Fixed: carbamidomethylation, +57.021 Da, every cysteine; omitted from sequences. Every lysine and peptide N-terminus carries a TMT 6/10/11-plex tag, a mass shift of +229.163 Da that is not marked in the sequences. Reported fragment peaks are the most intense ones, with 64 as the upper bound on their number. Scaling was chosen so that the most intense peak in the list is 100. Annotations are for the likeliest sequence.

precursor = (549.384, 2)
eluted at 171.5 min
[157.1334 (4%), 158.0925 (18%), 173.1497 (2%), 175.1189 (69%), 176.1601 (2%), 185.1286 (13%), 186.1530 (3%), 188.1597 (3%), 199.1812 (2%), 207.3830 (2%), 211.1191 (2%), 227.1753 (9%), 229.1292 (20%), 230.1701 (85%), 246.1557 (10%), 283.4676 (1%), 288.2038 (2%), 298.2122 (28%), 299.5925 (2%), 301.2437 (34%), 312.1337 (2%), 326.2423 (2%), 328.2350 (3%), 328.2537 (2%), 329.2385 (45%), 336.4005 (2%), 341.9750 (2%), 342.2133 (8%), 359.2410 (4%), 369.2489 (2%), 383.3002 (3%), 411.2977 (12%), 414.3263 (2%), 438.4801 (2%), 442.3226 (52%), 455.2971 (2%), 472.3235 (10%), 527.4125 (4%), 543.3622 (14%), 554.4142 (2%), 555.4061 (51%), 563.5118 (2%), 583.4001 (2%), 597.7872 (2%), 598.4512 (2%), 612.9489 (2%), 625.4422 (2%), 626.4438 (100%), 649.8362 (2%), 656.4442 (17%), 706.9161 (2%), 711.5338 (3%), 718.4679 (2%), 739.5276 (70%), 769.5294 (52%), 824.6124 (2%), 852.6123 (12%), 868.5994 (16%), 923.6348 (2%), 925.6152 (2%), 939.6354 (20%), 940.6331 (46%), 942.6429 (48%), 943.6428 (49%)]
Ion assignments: 157.13 [internal IA-CO], 158.09 [y1-NH3], 175.12 [y1], 185.13 [internal IA], 199.18 [internal LI-CO], 227.18 [internal LI], 229.13 [y2-NH3], 230.17 [whole tag], 246.16 [y2], 298.21 [internal LIA], 301.24 [a1], 329.24 [b1], 342.21 [y3-NH3], 359.24 [y3], 369.25 [internal ALLA], 411.30 [internal LIAL], 414.33 [a2], 442.32 [b2], 455.30 [y4-NH3], 472.32 [y4], 527.41 [a3], 543.36 [y5], 555.41 [b3], 598.45 [a4], 626.44 [b4], 656.44 [y6], 711.53 [a5], 739.53 [b5], 769.53 [y7], 824.61 [a6], 852.61 [b6]
Top hit: VLIALLAR [99%]
Molecular formula: C49[13C]4H97N12[15N]O11
Share of listed intensity explained: 76%
Bond coverage: 7 of 7
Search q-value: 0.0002
Source protein: Procollagen galactosyltransferase 1 (COLGALT1, Q8NBJ5)
Observed mass: 1096.753 Da
Order not shown by the fragments: none

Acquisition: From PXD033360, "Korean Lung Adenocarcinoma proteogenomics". Organism: Homo sapiens. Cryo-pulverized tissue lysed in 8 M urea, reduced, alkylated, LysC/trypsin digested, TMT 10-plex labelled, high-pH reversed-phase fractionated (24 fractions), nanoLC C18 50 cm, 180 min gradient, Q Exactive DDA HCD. Recorded for this sample: material: lung tissue; clinical group: never-smoker lung adenocarcinoma without EGFR or ALK alteration; extract: tryptic peptides, high-pH reversed-phase fraction, global proteome; fraction: 24. enzyme=trypsin. Fragmentation was carried out by HCD, with Q Exactive as the instrument.